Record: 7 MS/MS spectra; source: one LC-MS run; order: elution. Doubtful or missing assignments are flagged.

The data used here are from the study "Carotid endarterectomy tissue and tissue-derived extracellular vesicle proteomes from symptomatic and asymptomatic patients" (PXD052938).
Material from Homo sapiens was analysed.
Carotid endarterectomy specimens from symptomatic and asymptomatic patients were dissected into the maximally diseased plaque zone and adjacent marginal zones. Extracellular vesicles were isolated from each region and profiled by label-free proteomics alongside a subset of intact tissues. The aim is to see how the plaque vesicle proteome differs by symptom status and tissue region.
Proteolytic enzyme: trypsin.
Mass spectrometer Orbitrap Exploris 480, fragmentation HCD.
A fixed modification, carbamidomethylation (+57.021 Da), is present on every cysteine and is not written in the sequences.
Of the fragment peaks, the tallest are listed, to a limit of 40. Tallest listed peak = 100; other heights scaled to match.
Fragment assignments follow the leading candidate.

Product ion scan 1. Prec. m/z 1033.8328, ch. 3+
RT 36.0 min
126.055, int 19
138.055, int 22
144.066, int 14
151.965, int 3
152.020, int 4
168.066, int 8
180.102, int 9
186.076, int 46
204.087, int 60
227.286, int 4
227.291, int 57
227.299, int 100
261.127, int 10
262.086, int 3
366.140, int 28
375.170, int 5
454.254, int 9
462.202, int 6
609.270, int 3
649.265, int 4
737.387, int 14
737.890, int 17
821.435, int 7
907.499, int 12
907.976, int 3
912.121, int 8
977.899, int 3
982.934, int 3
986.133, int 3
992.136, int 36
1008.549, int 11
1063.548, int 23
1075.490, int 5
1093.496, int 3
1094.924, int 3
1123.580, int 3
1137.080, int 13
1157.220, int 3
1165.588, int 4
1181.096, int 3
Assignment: unidentified
Neutral mass: 3098.477 Da

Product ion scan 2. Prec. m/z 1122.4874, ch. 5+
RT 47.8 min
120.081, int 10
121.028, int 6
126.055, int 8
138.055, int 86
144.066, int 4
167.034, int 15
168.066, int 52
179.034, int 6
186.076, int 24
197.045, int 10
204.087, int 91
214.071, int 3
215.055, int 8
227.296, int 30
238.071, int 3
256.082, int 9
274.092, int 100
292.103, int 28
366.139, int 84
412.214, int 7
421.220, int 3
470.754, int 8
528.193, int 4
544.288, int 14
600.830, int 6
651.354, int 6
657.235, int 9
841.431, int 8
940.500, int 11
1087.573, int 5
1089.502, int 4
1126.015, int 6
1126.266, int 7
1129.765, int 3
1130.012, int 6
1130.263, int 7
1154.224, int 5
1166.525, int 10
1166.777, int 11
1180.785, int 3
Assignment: unidentified
Neutral mass: 5607.401 Da

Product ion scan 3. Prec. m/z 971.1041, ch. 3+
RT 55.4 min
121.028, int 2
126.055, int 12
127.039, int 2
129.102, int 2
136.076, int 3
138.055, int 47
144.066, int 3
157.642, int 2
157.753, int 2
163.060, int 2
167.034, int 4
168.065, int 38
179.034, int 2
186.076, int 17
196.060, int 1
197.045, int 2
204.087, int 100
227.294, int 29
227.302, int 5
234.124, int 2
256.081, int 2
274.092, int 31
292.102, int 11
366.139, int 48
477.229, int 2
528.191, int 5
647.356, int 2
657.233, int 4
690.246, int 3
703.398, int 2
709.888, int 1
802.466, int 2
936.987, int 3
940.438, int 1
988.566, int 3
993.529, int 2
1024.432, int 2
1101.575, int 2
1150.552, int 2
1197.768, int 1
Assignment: unknown
Neutral mass: 2910.290 Da

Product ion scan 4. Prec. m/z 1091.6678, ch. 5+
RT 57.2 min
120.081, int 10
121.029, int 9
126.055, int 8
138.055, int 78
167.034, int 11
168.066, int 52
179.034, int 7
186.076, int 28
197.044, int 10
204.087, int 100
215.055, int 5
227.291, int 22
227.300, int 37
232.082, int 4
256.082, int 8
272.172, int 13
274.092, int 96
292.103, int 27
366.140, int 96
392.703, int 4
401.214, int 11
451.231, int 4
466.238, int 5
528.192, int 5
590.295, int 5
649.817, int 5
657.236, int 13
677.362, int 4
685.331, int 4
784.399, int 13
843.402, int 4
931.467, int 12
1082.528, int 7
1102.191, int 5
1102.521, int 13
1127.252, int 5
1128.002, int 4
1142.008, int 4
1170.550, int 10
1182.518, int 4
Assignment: no peptide assigned
Neutral mass: 5453.303 Da

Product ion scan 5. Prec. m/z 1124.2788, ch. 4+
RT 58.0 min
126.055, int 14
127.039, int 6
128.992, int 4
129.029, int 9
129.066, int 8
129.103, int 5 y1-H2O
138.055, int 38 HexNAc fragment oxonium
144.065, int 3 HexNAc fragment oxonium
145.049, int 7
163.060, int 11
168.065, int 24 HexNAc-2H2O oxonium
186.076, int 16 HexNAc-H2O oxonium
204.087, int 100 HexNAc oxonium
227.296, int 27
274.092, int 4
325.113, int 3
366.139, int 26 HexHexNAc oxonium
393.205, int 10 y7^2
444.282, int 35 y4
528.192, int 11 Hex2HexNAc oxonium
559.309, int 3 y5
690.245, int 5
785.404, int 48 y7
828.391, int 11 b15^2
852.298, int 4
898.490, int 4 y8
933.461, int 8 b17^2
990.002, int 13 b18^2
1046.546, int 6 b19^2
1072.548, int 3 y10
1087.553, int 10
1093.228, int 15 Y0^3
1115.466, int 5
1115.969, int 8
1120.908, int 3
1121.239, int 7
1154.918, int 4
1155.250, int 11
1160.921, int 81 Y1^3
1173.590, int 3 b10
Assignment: IEFDERGNVISSHGNPILLN[+1216.4229]SSIPEDPSIK
Probability: 0.90
Modified residues: an N-glycan of composition HexNAc2Hex5 on N20
Precursor error: +0.1 ppm
Bonds covered: 10 of 29
Neutral mass: 4493.086 Da

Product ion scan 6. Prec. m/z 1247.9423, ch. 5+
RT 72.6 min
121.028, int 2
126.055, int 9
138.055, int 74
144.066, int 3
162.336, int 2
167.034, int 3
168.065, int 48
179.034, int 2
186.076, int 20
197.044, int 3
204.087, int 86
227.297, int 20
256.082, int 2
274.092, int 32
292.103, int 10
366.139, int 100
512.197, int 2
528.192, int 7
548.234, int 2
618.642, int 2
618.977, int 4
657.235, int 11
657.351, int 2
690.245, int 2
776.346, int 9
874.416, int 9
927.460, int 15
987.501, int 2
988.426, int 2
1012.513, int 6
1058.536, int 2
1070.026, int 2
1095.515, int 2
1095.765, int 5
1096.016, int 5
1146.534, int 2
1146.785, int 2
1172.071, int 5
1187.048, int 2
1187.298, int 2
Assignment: no reliable match
Neutral mass: 6234.675 Da

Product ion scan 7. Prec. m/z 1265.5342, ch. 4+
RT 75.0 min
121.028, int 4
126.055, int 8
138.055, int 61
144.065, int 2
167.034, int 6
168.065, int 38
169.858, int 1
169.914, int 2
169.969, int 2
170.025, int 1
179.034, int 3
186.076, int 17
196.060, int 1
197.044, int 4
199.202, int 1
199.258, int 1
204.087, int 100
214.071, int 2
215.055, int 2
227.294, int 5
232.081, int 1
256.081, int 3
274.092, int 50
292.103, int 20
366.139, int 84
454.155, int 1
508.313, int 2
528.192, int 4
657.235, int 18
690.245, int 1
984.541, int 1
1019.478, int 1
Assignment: no peptide assigned
Neutral mass: 5058.108 Da